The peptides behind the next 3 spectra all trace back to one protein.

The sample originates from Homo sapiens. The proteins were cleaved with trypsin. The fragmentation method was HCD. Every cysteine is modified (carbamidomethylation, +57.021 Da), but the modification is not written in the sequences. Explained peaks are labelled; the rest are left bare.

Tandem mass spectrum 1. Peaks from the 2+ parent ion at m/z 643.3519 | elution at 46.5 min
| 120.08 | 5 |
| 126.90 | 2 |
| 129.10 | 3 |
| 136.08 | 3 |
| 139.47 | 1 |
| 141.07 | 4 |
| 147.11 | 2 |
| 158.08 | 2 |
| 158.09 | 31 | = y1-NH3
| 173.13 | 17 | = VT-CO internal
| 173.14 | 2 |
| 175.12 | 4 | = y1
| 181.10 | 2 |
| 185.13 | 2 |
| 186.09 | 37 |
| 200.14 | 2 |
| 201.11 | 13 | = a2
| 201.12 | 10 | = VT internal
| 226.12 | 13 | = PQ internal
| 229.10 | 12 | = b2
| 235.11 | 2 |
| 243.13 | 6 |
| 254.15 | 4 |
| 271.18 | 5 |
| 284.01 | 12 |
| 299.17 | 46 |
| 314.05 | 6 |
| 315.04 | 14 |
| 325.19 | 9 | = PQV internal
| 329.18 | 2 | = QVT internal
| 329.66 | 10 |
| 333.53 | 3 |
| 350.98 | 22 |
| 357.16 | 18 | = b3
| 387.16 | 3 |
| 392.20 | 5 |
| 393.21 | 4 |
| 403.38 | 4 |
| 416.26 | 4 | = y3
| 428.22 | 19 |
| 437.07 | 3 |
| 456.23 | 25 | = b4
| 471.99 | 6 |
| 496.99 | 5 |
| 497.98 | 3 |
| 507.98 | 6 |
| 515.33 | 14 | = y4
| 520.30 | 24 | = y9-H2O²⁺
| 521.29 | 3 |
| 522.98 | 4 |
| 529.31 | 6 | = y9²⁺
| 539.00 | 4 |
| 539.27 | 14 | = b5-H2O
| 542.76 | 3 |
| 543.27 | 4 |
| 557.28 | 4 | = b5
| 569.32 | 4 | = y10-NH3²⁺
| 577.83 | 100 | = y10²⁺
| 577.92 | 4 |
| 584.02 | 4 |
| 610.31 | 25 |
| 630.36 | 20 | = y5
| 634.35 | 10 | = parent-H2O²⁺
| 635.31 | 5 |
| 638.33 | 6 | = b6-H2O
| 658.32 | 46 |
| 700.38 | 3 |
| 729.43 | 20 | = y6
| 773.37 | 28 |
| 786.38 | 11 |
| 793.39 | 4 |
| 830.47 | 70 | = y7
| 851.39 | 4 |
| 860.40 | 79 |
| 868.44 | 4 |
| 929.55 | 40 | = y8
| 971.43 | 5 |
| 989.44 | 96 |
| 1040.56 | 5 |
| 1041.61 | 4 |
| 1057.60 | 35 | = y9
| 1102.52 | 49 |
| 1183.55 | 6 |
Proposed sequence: MPQVTVDVLQR 99%

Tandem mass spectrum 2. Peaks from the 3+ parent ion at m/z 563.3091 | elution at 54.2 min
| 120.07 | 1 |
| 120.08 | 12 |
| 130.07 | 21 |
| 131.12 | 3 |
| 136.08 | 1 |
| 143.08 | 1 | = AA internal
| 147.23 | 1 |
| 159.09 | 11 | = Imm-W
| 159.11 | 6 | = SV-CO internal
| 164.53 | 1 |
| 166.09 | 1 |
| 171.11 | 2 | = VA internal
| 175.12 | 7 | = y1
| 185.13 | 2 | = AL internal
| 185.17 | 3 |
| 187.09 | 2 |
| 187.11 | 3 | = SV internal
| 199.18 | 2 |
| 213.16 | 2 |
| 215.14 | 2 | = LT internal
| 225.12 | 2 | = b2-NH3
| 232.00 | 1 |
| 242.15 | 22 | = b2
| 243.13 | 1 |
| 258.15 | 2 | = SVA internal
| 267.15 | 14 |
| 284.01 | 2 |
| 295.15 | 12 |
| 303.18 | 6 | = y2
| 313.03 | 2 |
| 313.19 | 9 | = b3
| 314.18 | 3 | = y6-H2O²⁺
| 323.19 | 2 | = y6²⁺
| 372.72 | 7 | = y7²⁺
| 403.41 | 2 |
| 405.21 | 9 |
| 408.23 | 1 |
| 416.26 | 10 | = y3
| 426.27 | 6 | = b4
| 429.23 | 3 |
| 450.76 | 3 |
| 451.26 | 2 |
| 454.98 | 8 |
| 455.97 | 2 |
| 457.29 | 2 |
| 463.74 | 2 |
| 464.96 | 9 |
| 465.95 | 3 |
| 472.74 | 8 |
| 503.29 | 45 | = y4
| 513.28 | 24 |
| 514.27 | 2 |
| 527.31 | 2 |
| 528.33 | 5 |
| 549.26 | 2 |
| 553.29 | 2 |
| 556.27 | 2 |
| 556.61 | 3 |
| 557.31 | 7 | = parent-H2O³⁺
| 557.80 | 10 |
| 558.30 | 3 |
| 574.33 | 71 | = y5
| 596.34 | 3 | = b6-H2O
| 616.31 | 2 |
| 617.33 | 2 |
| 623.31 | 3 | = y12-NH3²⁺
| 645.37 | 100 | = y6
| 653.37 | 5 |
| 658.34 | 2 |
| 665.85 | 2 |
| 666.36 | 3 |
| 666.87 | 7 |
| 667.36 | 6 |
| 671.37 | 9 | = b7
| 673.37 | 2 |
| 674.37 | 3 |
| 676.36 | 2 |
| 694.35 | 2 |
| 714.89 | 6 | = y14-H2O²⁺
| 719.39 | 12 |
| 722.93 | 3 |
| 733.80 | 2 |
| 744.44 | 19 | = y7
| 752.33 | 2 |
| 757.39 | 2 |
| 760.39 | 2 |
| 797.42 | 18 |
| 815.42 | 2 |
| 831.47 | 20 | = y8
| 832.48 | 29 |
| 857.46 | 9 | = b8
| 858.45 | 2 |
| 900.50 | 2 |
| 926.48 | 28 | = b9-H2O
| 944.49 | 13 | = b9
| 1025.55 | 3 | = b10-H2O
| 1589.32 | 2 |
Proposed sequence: LQALTSGWSVAASLQR 99%

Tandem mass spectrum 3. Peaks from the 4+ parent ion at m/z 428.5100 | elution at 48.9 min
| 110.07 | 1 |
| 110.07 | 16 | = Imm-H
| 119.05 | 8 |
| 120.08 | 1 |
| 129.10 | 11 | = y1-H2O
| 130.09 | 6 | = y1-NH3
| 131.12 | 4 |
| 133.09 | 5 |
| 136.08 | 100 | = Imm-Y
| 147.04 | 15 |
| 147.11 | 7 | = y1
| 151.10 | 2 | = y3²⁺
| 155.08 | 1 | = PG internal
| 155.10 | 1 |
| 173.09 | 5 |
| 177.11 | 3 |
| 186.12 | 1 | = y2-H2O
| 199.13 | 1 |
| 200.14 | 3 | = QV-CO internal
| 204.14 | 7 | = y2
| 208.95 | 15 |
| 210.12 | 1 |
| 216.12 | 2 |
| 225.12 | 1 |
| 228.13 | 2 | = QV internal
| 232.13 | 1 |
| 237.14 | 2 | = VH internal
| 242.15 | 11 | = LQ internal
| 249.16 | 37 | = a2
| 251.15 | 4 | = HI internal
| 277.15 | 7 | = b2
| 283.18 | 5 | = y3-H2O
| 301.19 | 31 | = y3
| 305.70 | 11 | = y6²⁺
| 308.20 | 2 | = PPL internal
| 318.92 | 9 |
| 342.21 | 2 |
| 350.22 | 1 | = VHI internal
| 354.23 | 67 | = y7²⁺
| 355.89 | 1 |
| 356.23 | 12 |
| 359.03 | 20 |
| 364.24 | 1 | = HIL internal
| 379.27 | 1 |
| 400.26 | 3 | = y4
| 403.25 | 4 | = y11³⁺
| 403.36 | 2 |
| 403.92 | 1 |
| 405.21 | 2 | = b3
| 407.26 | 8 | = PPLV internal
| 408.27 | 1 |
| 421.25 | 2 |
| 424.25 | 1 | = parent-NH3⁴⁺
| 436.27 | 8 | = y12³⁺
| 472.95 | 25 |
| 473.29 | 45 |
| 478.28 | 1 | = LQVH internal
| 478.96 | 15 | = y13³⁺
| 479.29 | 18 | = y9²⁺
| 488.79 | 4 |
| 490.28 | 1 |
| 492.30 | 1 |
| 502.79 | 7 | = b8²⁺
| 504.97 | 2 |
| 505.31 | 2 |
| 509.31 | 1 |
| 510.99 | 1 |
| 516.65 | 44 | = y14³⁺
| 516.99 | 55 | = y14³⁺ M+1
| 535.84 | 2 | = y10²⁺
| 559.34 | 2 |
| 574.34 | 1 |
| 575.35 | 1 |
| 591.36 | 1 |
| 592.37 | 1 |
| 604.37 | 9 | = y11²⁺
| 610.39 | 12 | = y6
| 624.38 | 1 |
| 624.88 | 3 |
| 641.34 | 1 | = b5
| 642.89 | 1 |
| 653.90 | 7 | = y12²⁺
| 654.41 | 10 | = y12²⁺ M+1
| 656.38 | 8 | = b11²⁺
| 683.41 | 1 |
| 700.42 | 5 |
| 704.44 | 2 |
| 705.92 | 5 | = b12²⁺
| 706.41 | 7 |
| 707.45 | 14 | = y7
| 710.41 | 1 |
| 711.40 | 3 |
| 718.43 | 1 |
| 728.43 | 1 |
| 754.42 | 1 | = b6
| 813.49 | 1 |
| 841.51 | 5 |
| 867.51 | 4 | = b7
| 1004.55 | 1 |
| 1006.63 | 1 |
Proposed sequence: YLQVHILHPPLVPGK 90%

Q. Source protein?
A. Fanconi anemia group A protein (FANCA, O15360).

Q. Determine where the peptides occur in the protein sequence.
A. MPQVTVDVLQR (262-272), YLQVHILHPPLVPGK (488-502), LQALTSGWSVAASLQR (1056-1071).

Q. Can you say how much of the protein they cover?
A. 3% coverage, from 42 of 1455 residues.